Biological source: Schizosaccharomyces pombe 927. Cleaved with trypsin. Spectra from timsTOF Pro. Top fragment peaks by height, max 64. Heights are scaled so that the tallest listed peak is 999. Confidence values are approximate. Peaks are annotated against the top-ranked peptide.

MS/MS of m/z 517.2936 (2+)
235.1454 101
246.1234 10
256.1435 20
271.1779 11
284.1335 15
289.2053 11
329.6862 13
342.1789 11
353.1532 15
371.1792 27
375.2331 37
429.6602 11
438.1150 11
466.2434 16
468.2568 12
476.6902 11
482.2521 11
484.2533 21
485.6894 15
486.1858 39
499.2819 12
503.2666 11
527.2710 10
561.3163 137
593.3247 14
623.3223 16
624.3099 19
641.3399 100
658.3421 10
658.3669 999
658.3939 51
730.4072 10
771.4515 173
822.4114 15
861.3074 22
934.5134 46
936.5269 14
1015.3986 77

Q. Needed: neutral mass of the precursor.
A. Neutral mass: 1032.573 Da; formula: (m/z − 1.00728) × 2.

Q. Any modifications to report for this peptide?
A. No modification to report.

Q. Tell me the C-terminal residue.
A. That is arginine (R).

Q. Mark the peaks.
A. 235.1454 -> a2, 271.1779 -> y2-NH3, 329.6862 -> y5++, 375.2331 -> y3, 484.2533 -> int IPWS, 561.3163 -> y4, 641.3399 -> b5-H2O, 658.3669 -> y5, 771.4515 -> y6, 934.5134 -> y7

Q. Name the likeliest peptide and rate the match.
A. VYIPWSIR, confident, 99%